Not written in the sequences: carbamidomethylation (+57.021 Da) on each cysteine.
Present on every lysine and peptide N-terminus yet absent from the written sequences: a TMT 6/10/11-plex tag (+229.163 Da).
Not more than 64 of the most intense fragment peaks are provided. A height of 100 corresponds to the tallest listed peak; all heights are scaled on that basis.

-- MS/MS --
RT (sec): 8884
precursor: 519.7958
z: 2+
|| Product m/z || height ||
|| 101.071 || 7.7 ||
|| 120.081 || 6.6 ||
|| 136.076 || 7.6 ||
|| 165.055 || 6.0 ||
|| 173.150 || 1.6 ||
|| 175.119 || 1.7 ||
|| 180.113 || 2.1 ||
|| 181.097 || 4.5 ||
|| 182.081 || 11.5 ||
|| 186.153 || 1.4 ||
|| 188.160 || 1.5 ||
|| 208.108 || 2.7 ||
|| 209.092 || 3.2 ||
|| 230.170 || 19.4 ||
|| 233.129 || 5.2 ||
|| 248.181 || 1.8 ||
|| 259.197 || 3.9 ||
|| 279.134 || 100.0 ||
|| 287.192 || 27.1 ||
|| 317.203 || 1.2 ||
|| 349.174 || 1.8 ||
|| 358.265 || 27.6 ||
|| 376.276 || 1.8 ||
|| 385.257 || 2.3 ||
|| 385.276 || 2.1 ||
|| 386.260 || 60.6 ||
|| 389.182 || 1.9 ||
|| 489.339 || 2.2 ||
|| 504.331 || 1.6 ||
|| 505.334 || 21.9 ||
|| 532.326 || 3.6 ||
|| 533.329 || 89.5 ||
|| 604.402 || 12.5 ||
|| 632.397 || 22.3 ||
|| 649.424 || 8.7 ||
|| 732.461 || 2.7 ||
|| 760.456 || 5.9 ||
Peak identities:
| m/z | ion |
|---|---|
| 182.081 | y(1) +Y |
| 279.134 | y(2) +P |
| 287.192 | b(1) +G |
| 386.260 | b(2) +V |
| 533.329 | b(3) +F |
| 632.397 | b(4) +V |
| 760.456 | b(5) +Q |
| 389.182 | y(3)-18 |
| 259.197 | a(1) |
| 358.265 | a(2) |
| 505.334 | a(3) |
| 604.402 | a(4) |
| 732.461 | a(5) |
| 101.071 | imm Q |
| 120.081 | imm F |
| 136.076 | imm Y |
| 230.170 | cleaved tag |
Proposed sequence: GVFVQPY
Conf.: confident, 98%
Mods: only the fixed ones
Molecular formula: C48[13C]4H76N9[15N]O12
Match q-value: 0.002
Protein match: Cytochrome f (petA, Q4G3D7)
Residues: 127-133
Taxon: Emiliania huxleyi
Termini: one end was not made by the enzyme

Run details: Organism of origin: Emiliania huxleyi. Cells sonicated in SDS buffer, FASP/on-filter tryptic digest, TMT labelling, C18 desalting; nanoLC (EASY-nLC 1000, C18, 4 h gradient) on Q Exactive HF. The proteins underwent trypsin digestion. For these measurements the instrument was Q Exactive HF and fragmentation was done by HCD.